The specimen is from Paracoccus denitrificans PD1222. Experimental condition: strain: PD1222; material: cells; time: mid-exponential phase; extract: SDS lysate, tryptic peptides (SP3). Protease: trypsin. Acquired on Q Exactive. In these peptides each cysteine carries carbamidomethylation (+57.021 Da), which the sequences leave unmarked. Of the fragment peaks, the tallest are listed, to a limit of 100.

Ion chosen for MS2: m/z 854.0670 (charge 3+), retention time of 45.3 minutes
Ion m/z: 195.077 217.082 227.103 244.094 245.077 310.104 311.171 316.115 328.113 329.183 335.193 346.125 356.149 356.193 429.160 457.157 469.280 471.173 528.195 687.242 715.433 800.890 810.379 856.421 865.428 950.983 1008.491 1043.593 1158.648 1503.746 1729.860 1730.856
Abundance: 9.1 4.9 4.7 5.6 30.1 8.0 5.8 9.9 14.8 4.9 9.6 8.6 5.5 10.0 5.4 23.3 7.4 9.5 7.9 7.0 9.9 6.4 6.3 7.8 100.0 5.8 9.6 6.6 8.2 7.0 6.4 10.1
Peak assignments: 865.428 (y16++), 245.077 (internal DE), 457.157 (b4-H2O), 328.113 (b3-H2O), 1730.856 (y16 13C), 316.115 (internal DEA), 715.433 (y7), 335.193 (y3), 471.173 (internal PEED), 346.125 (b3), 1158.648 (y11), 528.195 (b5-H2O), 856.421 (y16-H2O++), 1503.746 (y14), 1043.593 (y10), 1729.860 (y16), 311.171 (internal AEK-H2O), 244.094 (internal ADG), 329.183 (internal AEK), 217.082 (internal TD), 227.103 (internal PE)
Interpretation: ETDEADGIPEEDTDAEKPVALTSK
Certainty: 90%
Chemical formula: C106H170N26O47
Monoisotopic mass: 2559.1712 Da
Share of listed intensity explained: 79%
Cleavages seen: 7 of 23
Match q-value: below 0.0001
Source protein: Uncharacterized protein (Pden_0347, A1AYW7)
Protein's organism: Paracoccus denitrificans
Observed mass: 2559.179 Da
Order not fixed by the main ion series: E1-D3, E4-I8, P9-E10, E11-T13, A15-K17, P18-L21, T22-K24